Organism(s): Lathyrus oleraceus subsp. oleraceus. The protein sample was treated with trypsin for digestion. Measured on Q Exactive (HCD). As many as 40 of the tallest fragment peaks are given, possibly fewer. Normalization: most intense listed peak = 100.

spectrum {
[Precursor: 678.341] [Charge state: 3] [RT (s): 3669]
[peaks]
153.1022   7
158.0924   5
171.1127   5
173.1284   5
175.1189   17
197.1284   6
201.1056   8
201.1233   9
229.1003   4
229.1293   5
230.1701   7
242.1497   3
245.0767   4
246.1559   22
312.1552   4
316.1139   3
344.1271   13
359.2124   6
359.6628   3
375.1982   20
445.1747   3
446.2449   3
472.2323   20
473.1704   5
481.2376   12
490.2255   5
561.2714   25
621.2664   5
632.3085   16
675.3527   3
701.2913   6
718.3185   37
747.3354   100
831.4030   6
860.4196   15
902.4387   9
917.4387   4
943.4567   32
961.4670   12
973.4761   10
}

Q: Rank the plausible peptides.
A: (tmt)-ESDADITVAALPMDEAR
Match probability: 99%

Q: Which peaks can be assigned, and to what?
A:
y1	175.12
y2	246.16
y3	375.20
y4	490.23
y5	621.27
y6	718.32
y6++	359.66
y7	831.40
y8	902.44
y9	973.48
b1	359.21
b2	446.24
b3	561.27
b4	632.31
b5	747.34
b6	860.42
b7	961.47
y1-NH3	158.09
y2-NH3	229.13
y6-NH3	701.29
b7-H2O	943.46
internal VA	171.11
internal TV-CO	173.13
internal PM-CO	201.11
internal TV	201.12
internal PM	229.10
internal VAA	242.15
internal DE	245.08
internal DEA	316.11
internal PMD	344.13
internal PMDE	473.17
intact tag	230.17

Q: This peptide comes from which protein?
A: Glucose-1-phosphate adenylyltransferase (KIW84_053106, A0A9D5AFT4, Pisum sativum), residues 226 to 242.